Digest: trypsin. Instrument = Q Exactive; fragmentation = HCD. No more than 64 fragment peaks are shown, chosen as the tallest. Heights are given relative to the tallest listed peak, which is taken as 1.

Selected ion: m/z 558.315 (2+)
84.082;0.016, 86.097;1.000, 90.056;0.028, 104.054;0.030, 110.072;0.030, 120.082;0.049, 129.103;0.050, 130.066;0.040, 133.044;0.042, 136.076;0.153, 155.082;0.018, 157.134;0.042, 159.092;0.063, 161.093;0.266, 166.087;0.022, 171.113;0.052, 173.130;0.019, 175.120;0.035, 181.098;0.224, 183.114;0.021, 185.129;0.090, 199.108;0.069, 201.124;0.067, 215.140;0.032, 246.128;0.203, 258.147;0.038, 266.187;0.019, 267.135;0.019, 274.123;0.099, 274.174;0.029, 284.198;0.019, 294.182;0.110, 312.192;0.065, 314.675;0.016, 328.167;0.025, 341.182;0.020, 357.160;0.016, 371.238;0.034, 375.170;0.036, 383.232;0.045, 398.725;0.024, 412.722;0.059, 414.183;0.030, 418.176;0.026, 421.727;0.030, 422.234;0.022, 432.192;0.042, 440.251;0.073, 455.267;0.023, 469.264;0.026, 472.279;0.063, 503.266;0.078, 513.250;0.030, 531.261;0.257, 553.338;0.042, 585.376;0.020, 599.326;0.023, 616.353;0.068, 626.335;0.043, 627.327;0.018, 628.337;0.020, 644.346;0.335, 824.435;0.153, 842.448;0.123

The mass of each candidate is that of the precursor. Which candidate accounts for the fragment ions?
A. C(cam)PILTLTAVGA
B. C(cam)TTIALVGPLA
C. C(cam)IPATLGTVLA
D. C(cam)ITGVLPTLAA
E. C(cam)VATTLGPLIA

Selected: D, C(cam)ITGVLPTLAA. The counts of b and y ions that match are 1 for A, 1 for B, 2 for C, 10 for D and 2 for E.

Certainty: 99%
Ions assigned:
- 86.10: immonium L/I
- 90.06: y1
- 133.04: a1
- 157.13: LA-CO internal
- 161.09: y2
- 171.11: PT-CO internal
- 181.10: PT-H2O internal
- 185.13: LA internal
- 199.11: PT internal
- 215.14: IT internal
- 246.13: a2
- 258.15: TGV internal
- 274.12: b2
- 274.17: y3
- 294.18: LPT-H2O internal
- 312.19: LPT internal
- 357.16: b3-H2O
- 375.17: b3
- 383.23: PTLA internal
- 414.18: b4-H2O
- 432.19: b4
- 472.28: y5
- 503.27: a5
- 513.25: b5-H2O
- 531.26: b5
- 616.35: a6
- 626.34: b6-H2O
- 644.35: b6
- 824.44: b8-H2O
- 842.45: b8